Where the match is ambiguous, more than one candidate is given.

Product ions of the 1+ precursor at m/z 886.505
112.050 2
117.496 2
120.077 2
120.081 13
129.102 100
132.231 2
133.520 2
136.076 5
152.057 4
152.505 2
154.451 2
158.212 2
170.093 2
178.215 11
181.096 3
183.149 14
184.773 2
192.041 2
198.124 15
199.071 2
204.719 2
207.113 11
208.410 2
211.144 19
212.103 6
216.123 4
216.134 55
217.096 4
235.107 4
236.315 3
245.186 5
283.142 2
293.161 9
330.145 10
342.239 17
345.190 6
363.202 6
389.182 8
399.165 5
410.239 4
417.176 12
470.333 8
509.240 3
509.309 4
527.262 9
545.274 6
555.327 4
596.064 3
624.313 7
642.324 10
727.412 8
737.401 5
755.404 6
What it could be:
1. [-17.0265]-QAFSKPIL | 0.65
2. TWEKPIL | 0.35
Different peptides fit this precursor.
Interpreted peaks for the leading candidate:
112.050 2 ?
117.496 2 ?
120.077 2 ?
120.081 13 imm F
129.102 100 ?
132.231 2 ?
133.520 2 ?
136.076 5 ?
152.057 4 ?
152.505 2 ?
154.451 2 ?
158.212 2 ?
170.093 2 ?
178.215 11 ?
181.096 3 ?
183.149 14 ?
184.773 2 ?
192.041 2 ?
198.124 15 ?
199.071 2 ?
204.719 2 ?
207.113 11 ?
208.410 2 ?
211.144 19 ?
212.103 6 ?
216.123 4 ?
216.134 55 ?
217.096 4 ?
235.107 4 ?
236.315 3 ?
245.186 5 y2
283.142 2 ?
293.161 9 ?
330.145 10 b3
342.239 17 y3
345.190 6 int. FSK-H2O
363.202 6 int. FSK
389.182 8 a4
399.165 5 b4-H2O
410.239 4 ?
417.176 12 b4
470.333 8 y4
509.240 3 ?
509.309 4 ?
527.262 9 b5-H2O
545.274 6 b5
555.327 4 ?
596.064 3 ?
624.313 7 b6-H2O
642.324 10 b6
727.412 8 a7
737.401 5 b7-H2O
755.404 6 b7

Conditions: In terms of species, the sample is from Homo sapiens. The sample: extract: HLA-I bound peptides (immunoprecipitation). No digest: the peptides were measured without adding a protease. Spectra were recorded on Orbitrap Fusion Lumos using HCD fragmentation.